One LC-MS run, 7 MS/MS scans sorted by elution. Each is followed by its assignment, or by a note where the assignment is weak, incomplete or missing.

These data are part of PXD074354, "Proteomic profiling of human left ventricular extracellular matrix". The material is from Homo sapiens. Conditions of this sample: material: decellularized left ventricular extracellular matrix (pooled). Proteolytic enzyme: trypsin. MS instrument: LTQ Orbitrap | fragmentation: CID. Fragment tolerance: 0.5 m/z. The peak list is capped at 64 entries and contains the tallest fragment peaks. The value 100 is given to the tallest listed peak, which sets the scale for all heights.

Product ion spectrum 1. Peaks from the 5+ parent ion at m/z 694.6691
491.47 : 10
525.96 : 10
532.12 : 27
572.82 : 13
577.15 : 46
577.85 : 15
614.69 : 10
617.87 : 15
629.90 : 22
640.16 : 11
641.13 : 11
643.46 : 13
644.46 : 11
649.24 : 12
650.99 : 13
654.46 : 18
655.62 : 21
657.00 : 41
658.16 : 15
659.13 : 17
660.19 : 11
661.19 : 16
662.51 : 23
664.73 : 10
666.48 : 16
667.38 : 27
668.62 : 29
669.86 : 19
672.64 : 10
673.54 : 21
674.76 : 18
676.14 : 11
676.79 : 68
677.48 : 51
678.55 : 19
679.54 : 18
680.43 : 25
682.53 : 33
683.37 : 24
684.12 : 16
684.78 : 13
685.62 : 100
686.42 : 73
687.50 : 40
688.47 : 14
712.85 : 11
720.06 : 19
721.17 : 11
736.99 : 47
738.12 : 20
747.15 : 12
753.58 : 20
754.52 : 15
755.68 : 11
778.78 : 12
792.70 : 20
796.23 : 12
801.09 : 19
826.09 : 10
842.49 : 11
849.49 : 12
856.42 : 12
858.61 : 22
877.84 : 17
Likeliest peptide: not identified

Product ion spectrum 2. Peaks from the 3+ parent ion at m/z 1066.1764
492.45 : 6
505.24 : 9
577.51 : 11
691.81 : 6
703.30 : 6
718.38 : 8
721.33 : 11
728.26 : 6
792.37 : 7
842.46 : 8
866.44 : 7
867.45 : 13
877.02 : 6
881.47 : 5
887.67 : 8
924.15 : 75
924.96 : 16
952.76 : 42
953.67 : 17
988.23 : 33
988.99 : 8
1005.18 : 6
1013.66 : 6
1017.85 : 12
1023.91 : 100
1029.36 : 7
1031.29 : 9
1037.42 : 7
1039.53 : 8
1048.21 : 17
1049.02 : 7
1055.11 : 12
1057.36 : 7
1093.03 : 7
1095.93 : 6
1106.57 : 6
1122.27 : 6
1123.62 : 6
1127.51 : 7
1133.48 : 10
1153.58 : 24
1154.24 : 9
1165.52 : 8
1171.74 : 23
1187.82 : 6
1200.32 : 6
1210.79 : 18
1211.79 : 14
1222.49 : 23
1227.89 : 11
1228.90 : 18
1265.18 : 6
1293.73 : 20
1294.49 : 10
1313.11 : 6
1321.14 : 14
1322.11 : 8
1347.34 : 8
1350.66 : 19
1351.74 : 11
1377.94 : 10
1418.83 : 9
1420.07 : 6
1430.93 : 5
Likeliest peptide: GAP[+15.9949]GEKGEGGPP[+15.9949]GVAGPP[+15.9949]GGSGPAGPP[+15.9949]GP[+15.9949]QGVKGER 0.15; GAP[+15.9949]GEKGEGGPP[+15.9949]GVAGP[+15.9949]PGGSGPAGPP[+15.9949]GP[+15.9949]QGVKGER 0.10; GAP[+15.9949]GEKGEGGPP[+15.9949]GVAGPP[+15.9949]GGSGPAGP[+15.9949]P[+15.9949]GPQGVKGER 0.05
Marked peaks (best match):
492.45 : 6 (?)
505.24 : 9 (?)
577.51 : 11 (y11^2)
691.81 : 6 (?)
703.30 : 6 (?)
718.38 : 8 (?)
721.33 : 11 (?)
728.26 : 6 (?)
792.37 : 7 (?)
842.46 : 8 (?)
866.44 : 7 (?)
867.45 : 13 (?)
877.02 : 6 (?)
881.47 : 5 (?)
887.67 : 8 (?)
924.15 : 75 (y20^2 or y31^3)
924.96 : 16 (?)
952.76 : 42 (y21^2)
953.67 : 17 (?)
988.23 : 33 (y22^2)
988.99 : 8 (?)
1005.18 : 6 (?)
1013.66 : 6 (?)
1017.85 : 12 (?)
1023.91 : 100 (y34^3)
1029.36 : 7 (?)
1031.29 : 9 (?)
1037.42 : 7 (?)
1039.53 : 8 (y10-NH3)
1048.21 : 17 (?)
1049.02 : 7 (?)
1055.11 : 12 (?)
1057.36 : 7 (?)
1093.03 : 7 (?)
1095.93 : 6 (?)
1106.57 : 6 (b13-NH3)
1122.27 : 6 (?)
1123.62 : 6 (b13)
1127.51 : 7 (b27^2)
1133.48 : 10 (?)
1153.58 : 24 (y11)
1154.24 : 9 (?)
1165.52 : 8 (?)
1171.74 : 23 (?)
1187.82 : 6 (?)
1200.32 : 6 (?)
1210.79 : 18 (y12)
1211.79 : 14 (y12+i)
1222.49 : 23 (b14)
1227.89 : 11 (?)
1228.90 : 18 (?)
1265.18 : 6 (?)
1293.73 : 20 (b15)
1294.49 : 10 (?)
1313.11 : 6 (?)
1321.14 : 14 (y30^2)
1322.11 : 8 (?)
1347.34 : 8 (?)
1350.66 : 19 (b16)
1351.74 : 11 (b16+i)
1377.94 : 10 (?)
1418.83 : 9 (b33^2 or y15-NH3)
1420.07 : 6 (?)
1430.93 : 5 (?)

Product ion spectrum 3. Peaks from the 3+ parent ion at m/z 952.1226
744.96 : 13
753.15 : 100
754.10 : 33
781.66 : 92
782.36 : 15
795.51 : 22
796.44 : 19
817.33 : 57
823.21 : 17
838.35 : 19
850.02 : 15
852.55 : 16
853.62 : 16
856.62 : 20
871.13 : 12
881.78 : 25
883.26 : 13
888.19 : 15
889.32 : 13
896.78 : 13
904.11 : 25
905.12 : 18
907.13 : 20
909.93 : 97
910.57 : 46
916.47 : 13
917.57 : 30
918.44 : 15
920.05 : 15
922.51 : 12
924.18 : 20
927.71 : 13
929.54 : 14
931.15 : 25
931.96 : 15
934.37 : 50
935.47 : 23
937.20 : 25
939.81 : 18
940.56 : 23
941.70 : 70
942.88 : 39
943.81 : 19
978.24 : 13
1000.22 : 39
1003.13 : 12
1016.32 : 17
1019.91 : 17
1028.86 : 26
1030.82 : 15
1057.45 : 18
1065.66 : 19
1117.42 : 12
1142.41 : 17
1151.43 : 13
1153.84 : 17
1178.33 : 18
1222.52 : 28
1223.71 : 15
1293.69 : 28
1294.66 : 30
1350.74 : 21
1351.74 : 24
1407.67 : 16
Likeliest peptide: GAP[+15.9949]GEKGEGGPP[+15.9949]GVAGPP[+15.9949]GGSGP[+15.9949]AGPP[+15.9949]GPQGVK 0.25
Marked peaks:
744.96 : 13 (?)
753.15 : 100 (y17^2)
754.10 : 33 (?)
781.66 : 92 (y18^2)
782.36 : 15 (b9-NH3)
795.51 : 22 (y8)
796.44 : 19 (?)
817.33 : 57 (y19^2)
823.21 : 17 (?)
838.35 : 19 (?)
850.02 : 15 (?)
852.55 : 16 (y9)
853.62 : 16 (?)
856.62 : 20 (?)
871.13 : 12 (?)
881.78 : 25 (?)
883.26 : 13 (?)
888.19 : 15 (?)
889.32 : 13 (?)
896.78 : 13 (?)
904.11 : 25 (?)
905.12 : 18 (?)
907.13 : 20 (?)
909.93 : 97 (b22^2)
910.57 : 46 (?)
916.47 : 13 (?)
917.57 : 30 (?)
918.44 : 15 (?)
920.05 : 15 (?)
922.51 : 12 (?)
924.18 : 20 (?)
927.71 : 13 (?)
929.54 : 14 (?)
931.15 : 25 (?)
931.96 : 15 (?)
934.37 : 50 (?)
935.47 : 23 (?)
937.20 : 25 (?)
939.81 : 18 (?)
940.56 : 23 (?)
941.70 : 70 (?)
942.88 : 39 (?)
943.81 : 19 (?)
978.24 : 13 (?)
1000.22 : 39 (y23^2)
1003.13 : 12 (?)
1016.32 : 17 (?)
1019.91 : 17 (?)
1028.86 : 26 (y24^2)
1030.82 : 15 (b25^2)
1057.45 : 18 (?)
1065.66 : 19 (?)
1117.42 : 12 (?)
1142.41 : 17 (?)
1151.43 : 13 (?)
1153.84 : 17 (?)
1178.33 : 18 (?)
1222.52 : 28 (?)
1223.71 : 15 (?)
1293.69 : 28 (b15)
1294.66 : 30 (y15)
1350.74 : 21 (b16)
1351.74 : 24 (?)
1407.67 : 16 (y16)

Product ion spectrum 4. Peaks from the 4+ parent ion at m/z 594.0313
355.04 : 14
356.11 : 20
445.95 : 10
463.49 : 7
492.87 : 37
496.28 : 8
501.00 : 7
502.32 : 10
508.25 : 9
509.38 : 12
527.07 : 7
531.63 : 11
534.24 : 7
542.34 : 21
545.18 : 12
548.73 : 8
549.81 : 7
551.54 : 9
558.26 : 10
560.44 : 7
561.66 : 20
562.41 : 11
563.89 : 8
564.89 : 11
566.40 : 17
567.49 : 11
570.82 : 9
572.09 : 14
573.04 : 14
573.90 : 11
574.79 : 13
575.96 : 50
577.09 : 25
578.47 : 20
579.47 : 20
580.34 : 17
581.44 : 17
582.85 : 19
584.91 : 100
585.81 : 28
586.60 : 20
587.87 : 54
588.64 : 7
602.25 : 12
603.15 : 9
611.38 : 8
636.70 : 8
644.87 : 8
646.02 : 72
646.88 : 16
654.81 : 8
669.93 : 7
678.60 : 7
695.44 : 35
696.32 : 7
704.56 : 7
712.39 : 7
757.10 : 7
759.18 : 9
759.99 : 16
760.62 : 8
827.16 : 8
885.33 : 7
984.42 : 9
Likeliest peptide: VPREEDEEVSAELGHQ[+0.9840]APSHR 0.95
Share of listed intensity explained: 23%; From protein: Sarcoplasmic reticulum histidine-rich calcium-binding protein (HRC, P23327); Protein positions: 422-442; Order not shown by the fragments: V1-E5, D6-E7, A11-E12, G14-A17, P18-R21
Marked peaks:
355.04 : 14 (?)
356.11 : 20 (?)
445.95 : 10 (y8^2)
463.49 : 7 (?)
492.87 : 37 (b8^2)
496.28 : 8 (y4)
501.00 : 7 (?)
502.32 : 10 (y9^2)
508.25 : 9 (?)
509.38 : 12 (?)
527.07 : 7 (?)
531.63 : 11 (?)
534.24 : 7 (?)
542.34 : 21 (b9^2)
545.18 : 12 (?)
548.73 : 8 (?)
549.81 : 7 (?)
551.54 : 9 (?)
558.26 : 10 (?)
560.44 : 7 (?)
561.66 : 20 (?)
562.41 : 11 (?)
563.89 : 8 (?)
564.89 : 11 (?)
566.40 : 17 (?)
567.49 : 11 (?)
570.82 : 9 (?)
572.09 : 14 (?)
573.04 : 14 (?)
573.90 : 11 (?)
574.79 : 13 (?)
575.96 : 50 (?)
577.09 : 25 (?)
578.47 : 20 (?)
579.47 : 20 (?)
580.34 : 17 (?)
581.44 : 17 (?)
582.85 : 19 (?)
584.91 : 100 (?)
585.81 : 28 (?)
586.60 : 20 (?)
587.87 : 54 (?)
588.64 : 7 (?)
602.25 : 12 (y11^2)
603.15 : 9 (?)
611.38 : 8 (b5)
636.70 : 8 (?)
644.87 : 8 (?)
646.02 : 72 (y12^2)
646.88 : 16 (?)
654.81 : 8 (?)
669.93 : 7 (?)
678.60 : 7 (?)
695.44 : 35 (y13^2)
696.32 : 7 (?)
704.56 : 7 (?)
712.39 : 7 (?)
757.10 : 7 (?)
759.18 : 9 (?)
759.99 : 16 (y14^2)
760.62 : 8 (?)
827.16 : 8 (?)
885.33 : 7 (?)
984.42 : 9 (b8)

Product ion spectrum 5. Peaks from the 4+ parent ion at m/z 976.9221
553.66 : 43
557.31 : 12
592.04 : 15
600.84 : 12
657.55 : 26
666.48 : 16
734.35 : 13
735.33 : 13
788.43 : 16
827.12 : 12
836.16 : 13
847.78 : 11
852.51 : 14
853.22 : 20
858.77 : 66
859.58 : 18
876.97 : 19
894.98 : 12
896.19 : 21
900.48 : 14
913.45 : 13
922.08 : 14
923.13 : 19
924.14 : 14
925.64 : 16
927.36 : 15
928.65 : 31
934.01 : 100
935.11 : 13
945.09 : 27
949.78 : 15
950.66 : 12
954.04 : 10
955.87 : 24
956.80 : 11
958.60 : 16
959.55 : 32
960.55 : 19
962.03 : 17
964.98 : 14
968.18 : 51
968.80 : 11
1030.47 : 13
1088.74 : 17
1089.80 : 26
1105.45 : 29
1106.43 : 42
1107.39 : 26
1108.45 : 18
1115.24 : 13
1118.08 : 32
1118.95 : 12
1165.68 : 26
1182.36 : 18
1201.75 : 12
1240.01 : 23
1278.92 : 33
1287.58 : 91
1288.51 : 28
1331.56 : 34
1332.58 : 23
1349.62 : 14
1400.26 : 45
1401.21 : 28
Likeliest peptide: SVVC[+57.0215]M[+15.9949]TNHVSSLPLEGC[+57.0215]GN[+0.9840]NRPAEATPC[+57.0215]DN[+0.9840]GPC[+57.0215]TGK 0.60; SVVC[+57.0215]M[+15.9949]TNHVSSLPLEGC[+57.0215]GNN[+0.9840]RPAEATPC[+57.0215]DN[+0.9840]GPC[+57.0215]TGK 0.20
Marked peaks (best match):
553.66 : 43 (y10^2)
557.31 : 12 (?)
592.04 : 15 (?)
600.84 : 12 (?)
657.55 : 26 (?)
666.48 : 16 (b12^2)
734.35 : 13 (y7)
735.33 : 13 (?)
788.43 : 16 (y15^2)
827.12 : 12 (?)
836.16 : 13 (b15^2)
847.78 : 11 (?)
852.51 : 14 (?)
853.22 : 20 (?)
858.77 : 66 (y24^3)
859.58 : 18 (?)
876.97 : 19 (?)
894.98 : 12 (?)
896.19 : 21 (?)
900.48 : 14 (?)
913.45 : 13 (?)
922.08 : 14 (?)
923.13 : 19 (?)
924.14 : 14 (?)
925.64 : 16 (y26^3)
927.36 : 15 (b8-H2O)
928.65 : 31 (?)
934.01 : 100 (b26^3)
935.11 : 13 (?)
945.09 : 27 (?)
949.78 : 15 (?)
950.66 : 12 (?)
954.04 : 10 (?)
955.87 : 24 (?)
956.80 : 11 (?)
958.60 : 16 (?)
959.55 : 32 (?)
960.55 : 19 (?)
962.03 : 17 (?)
964.98 : 14 (?)
968.18 : 51 (?)
968.80 : 11 (?)
1030.47 : 13 (b19^2)
1088.74 : 17 (?)
1089.80 : 26 (y20^2)
1105.45 : 29 (?)
1106.43 : 42 (y10)
1107.39 : 26 (y10+i)
1108.45 : 18 (?)
1115.24 : 13 (?)
1118.08 : 32 (y21^2)
1118.95 : 12 (?)
1165.68 : 26 (b21^2)
1182.36 : 18 (y22^2)
1201.75 : 12 (?)
1240.01 : 23 (?)
1278.92 : 33 (?)
1287.58 : 91 (y24^2)
1288.51 : 28 (?)
1331.56 : 34 (b12)
1332.58 : 23 (b12+i)
1349.62 : 14 (b25^2)
1400.26 : 45 (b26^2)
1401.21 : 28 (?)

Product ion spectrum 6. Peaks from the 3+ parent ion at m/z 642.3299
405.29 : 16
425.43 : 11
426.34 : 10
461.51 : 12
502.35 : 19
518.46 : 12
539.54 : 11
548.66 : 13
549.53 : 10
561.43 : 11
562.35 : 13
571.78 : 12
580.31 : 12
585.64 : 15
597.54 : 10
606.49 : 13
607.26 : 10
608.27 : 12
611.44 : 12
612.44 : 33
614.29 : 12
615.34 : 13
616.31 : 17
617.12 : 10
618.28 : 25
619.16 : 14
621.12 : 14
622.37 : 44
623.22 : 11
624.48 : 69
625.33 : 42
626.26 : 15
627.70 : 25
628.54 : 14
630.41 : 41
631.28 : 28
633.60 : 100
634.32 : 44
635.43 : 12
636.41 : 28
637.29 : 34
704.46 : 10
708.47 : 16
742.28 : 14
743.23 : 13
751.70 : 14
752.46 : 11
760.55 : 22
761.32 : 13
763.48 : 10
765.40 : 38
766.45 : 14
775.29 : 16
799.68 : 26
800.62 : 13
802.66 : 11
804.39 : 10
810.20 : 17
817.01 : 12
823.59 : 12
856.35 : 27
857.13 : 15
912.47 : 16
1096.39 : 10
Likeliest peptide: no peptide assigned

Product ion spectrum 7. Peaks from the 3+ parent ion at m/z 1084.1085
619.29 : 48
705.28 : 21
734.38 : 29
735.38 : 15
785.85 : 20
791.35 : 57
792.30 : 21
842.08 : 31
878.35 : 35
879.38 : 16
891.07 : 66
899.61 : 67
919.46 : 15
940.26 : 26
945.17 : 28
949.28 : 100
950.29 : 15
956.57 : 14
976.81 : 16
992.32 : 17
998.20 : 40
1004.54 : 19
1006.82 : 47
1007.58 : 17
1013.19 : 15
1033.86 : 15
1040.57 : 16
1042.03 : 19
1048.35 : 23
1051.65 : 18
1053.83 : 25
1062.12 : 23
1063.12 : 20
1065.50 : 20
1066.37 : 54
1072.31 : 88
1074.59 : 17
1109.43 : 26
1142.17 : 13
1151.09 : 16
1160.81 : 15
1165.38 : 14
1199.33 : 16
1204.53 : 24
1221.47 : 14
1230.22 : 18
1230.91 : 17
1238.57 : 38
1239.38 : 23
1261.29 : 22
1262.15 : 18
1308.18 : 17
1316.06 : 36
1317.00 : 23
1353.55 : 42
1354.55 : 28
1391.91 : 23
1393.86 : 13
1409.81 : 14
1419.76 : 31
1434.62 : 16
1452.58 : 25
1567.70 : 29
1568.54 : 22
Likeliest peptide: C[+57.0215]NHGFILSHNNDC[+57.0215]IDVDEC[+57.0215]ASGN[+0.9840]GNLC[+57.0215]R via the M+1 peak 0.85
Share of listed intensity explained: 57%; From protein: Fibrillin-1 (FBN1, P35555); Protein positions: 1916-1943; Order not shown by the fragments: C1-H3, G4-I6, N10-D12, C13-I14, G24-R28
Marked peaks:
619.29 : 48 (y5)
705.28 : 21 (b12^2)
734.38 : 29 (y6)
735.38 : 15 (y6+i)
785.85 : 20 (?)
791.35 : 57 (y7)
792.30 : 21 (y7+i)
842.08 : 31 (b14^2)
878.35 : 35 (y8)
879.38 : 16 (y8+i)
891.07 : 66 (?)
899.61 : 67 (b15^2)
919.46 : 15 (?)
940.26 : 26 (?)
945.17 : 28 (?)
949.28 : 100 (y9 or b16^2)
950.29 : 15 (?)
956.57 : 14 (?)
976.81 : 16 (?)
992.32 : 17 (?)
998.20 : 40 (?)
1004.54 : 19 (?)
1006.82 : 47 (b17^2)
1007.58 : 17 (?)
1013.19 : 15 (?)
1033.86 : 15 (?)
1040.57 : 16 (?)
1042.03 : 19 (?)
1048.35 : 23 (?)
1051.65 : 18 (?)
1053.83 : 25 (?)
1062.12 : 23 (b18-H2O^2)
1063.12 : 20 (?)
1065.50 : 20 (?)
1066.37 : 54 (b9)
1072.31 : 88 (?)
1074.59 : 17 (?)
1109.43 : 26 (y10)
1142.17 : 13 (b19-H2O^2)
1151.09 : 16 (b19^2)
1160.81 : 15 (y20^2)
1165.38 : 14 (?)
1199.33 : 16 (?)
1204.53 : 24 (y21^2)
1221.47 : 14 (?)
1230.22 : 18 (b21^2)
1230.91 : 17 (?)
1238.57 : 38 (y11)
1239.38 : 23 (y11+i)
1261.29 : 22 (y22^2)
1262.15 : 18 (?)
1308.18 : 17 (?)
1316.06 : 36 (b23^2)
1317.00 : 23 (?)
1353.55 : 42 (y12)
1354.55 : 28 (y12+i)
1391.91 : 23 (?)
1393.86 : 13 (?)
1409.81 : 14 (?)
1419.76 : 31 (y25^2)
1434.62 : 16 (y13-H2O)
1452.58 : 25 (y13)
1567.70 : 29 (y14)
1568.54 : 22 (y14+i)